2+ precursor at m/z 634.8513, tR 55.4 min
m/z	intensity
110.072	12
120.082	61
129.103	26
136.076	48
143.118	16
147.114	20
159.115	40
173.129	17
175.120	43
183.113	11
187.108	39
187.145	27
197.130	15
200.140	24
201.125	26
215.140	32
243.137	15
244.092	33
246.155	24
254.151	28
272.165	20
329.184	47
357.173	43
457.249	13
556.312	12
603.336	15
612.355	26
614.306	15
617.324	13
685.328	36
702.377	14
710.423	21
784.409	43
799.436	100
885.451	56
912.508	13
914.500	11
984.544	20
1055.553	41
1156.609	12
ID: [+27.9949]-TNIIPVIEDAR (confidence 0.80); alternatively [+27.9949]-TNIIPVLEDAR (confidence 0.05)
These differ only by I and L, which have the same mass.
Observed mass: 1267.688 Da
Annotated peaks (best match):
y1: 175.12
b2: 244.09
y2: 246.16
a3: 329.18
b3: 357.17
y6: 702.38
y7: 799.44
y8: 912.51

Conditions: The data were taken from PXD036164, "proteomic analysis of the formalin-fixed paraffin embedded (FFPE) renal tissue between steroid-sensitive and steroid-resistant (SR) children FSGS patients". Material from Homo sapiens was analysed. Experimental condition: material: kidney biopsy, formalin-fixed paraffin-embedded; clinical group: focal segmental glomerulosclerosis (children). Peptides were produced with trypsin as the protease. Which instrument and fragmentation? Q Exactive HF and HCD.